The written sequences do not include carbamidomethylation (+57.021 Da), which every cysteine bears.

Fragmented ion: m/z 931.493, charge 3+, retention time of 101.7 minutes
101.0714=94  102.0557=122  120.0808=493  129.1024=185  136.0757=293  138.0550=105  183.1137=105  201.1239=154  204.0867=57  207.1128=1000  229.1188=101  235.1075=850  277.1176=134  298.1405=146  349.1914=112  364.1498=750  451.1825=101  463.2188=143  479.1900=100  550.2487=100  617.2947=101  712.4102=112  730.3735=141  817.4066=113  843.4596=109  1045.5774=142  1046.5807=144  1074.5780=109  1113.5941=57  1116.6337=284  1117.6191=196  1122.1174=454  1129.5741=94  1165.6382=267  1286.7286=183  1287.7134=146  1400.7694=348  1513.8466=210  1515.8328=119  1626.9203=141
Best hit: SFEVSPDGSFLLINGIAGYLHLLAMK
Certainty: 90%
Alternatives: none
Chemical formula: C130H202N30O36S; Explained intensity: 80%; Backbone bonds with an ion: 12 of 25; Order taken from the database: S1-F2, P6-L11, G15-I16, G18-L20, H21-L23, A24-K26
Marked peaks:
101.0714=94 [none]  102.0557=122 [immonium E]  120.0808=493 [immonium F]  129.1024=185 [y1-H2O]  136.0757=293 [immonium Y]  138.0550=105 [none]  183.1137=105 [none]  201.1239=154 [int. EV-CO]  204.0867=57 [none]  207.1128=1000 [a2]  229.1188=101 [int. EV]  235.1075=850 [b2]  277.1176=134 [int. FE]  298.1405=146 [none]  349.1914=112 [y3]  364.1498=750 [b3]  451.1825=101 [none]  463.2188=143 [b4]  479.1900=100 [none]  550.2487=100 [b5]  617.2947=101 [int. PDGSFL]  712.4102=112 [y6]  730.3735=141 [none]  817.4066=113 [none]  843.4596=109 [none]  1045.5774=142 [y9]  1046.5807=144 [y9 M+1]  1074.5780=109 [none]  1113.5941=57 [y21-NH3++]  1116.6337=284 [y10]  1117.6191=196 [none]  1122.1174=454 [y21++]  1129.5741=94 [none]  1165.6382=267 [y22++]  1286.7286=183 [y12]  1287.7134=146 [none]  1400.7694=348 [y13]  1513.8466=210 [y14]  1515.8328=119 [none]  1626.9203=141 [y15]

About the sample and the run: The analysed material came from Homo sapiens. The digestion used trypsin. How were the ions fragmented? By HCD.